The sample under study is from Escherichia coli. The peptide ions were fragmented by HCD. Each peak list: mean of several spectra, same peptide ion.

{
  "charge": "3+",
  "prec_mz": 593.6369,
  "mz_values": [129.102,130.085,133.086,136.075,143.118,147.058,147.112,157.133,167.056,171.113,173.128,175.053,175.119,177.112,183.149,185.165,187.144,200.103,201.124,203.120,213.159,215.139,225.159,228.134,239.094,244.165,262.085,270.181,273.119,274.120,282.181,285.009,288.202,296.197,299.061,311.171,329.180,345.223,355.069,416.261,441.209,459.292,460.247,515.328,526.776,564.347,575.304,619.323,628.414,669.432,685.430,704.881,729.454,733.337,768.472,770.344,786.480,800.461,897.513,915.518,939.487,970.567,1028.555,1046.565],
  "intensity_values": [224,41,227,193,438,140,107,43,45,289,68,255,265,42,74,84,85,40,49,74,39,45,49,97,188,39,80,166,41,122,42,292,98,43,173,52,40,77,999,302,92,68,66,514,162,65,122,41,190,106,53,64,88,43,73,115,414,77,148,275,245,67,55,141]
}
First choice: GLVAM(ox)NMMEGTLVQIR (confidence 55%) or GLVAMNM(ox)MEGTLVQIR (confidence 40%)
These differ only in where the modification sits.
From protein: Fumarate reductase flavoprotein subunit (frdA, P00363) | Taxon: Escherichia coli
Peak labels (best match): 175.119 is y1, 288.202 is y2, 416.261 is y3, 515.328 is y4, 628.414 is y5, 729.454 is y6, 786.480 is y7, 915.518 is y8, 1046.565 is y9, 171.113 is b2, 270.181 is b3, 733.337 is b7, 768.472 is y7-H2O, 897.513 is y8-H2O, 1028.555 is y9-H2O, 143.118 is a2